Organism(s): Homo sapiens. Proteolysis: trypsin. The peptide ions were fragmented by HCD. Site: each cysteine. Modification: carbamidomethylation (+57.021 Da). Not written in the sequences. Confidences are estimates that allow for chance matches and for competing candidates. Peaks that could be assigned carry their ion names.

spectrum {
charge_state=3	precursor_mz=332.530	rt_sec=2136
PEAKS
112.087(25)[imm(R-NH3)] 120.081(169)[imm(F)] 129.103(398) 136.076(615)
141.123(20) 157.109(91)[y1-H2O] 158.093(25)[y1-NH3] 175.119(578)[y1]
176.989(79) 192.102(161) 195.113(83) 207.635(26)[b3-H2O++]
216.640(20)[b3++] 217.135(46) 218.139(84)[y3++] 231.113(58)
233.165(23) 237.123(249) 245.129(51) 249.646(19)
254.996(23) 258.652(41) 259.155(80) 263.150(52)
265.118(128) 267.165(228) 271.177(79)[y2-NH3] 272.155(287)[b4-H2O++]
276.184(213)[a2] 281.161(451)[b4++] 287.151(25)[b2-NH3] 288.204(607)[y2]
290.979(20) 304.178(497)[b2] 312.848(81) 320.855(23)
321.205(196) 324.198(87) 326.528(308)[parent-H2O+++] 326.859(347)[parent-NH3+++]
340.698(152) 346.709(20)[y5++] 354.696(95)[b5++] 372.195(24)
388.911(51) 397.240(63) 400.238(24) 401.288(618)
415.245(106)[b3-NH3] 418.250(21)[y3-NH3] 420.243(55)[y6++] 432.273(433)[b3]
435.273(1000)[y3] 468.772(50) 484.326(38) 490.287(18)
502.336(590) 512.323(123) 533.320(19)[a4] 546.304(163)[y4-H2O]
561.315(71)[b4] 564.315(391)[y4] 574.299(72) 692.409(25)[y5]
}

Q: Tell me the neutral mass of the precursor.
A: The neutral mass is 994.568 Da, from (m/z − 1.00728) × 3.

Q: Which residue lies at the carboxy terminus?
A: Residue: arginine (R).

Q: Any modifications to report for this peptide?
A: Nope.

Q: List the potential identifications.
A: RFKEFLR (99%)

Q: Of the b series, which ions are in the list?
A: b2, b3, b4 and b5.

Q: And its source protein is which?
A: DNA replication licensing factor MCM5 (MCM5, P33992), residues 34 to 40.

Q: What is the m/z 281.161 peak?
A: You are looking at b4++ at m/z 281.161, which corresponds to the first 4 residues (RFKE), charge 2+.

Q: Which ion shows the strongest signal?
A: The m/z 435.273 peak is y3, meaning the last 3 residues (FLR), charge 1+.